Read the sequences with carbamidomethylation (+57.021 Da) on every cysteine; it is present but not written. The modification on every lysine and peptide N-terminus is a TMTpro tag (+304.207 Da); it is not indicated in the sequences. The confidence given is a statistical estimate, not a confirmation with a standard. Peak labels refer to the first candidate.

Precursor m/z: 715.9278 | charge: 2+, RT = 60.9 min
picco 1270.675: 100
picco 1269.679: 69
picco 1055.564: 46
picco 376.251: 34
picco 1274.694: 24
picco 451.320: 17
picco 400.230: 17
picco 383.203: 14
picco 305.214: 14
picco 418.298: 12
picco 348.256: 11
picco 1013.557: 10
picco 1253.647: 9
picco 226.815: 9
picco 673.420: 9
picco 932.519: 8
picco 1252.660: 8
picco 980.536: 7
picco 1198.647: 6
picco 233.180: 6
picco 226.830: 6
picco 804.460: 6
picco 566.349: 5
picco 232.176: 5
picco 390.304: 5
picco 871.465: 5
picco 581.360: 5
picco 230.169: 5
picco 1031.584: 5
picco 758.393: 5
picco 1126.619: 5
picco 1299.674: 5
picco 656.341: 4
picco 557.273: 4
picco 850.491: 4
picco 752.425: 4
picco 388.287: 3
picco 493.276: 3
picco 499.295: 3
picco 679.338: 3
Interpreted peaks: 451.32 y1, 566.35 y2, 850.49 y5, 1013.56 y6, 418.30 b1, 581.36 b2, 752.43 b4, 980.54 b6, 390.30 a1, 305.21 tag ion
Match: LYGNLDK
Confidence in the match: 90%
Other candidates: none in contention
Mods: only the fixed ones | Molecular formula: C53[13C]14H109N11[15N]4O18 | Calculated mass: 1429.8426 Da | Precursor mass error: -1.1 ppm | Matched intensity: 16% | Order not shown by the fragments: G3-N4
Further peaks fit a co-eluting peptide: APSIMQVPGAR (2+, m/z 715.91): 400.23 y4, 499.30 y5, 673.42 b4, 758.39 y7, 804.46 b5, 932.52 b6, 1031.58 b7, 1055.56 y10

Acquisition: Digestion: trypsin. Mass spectrometer used: Orbitrap Fusion Lumos.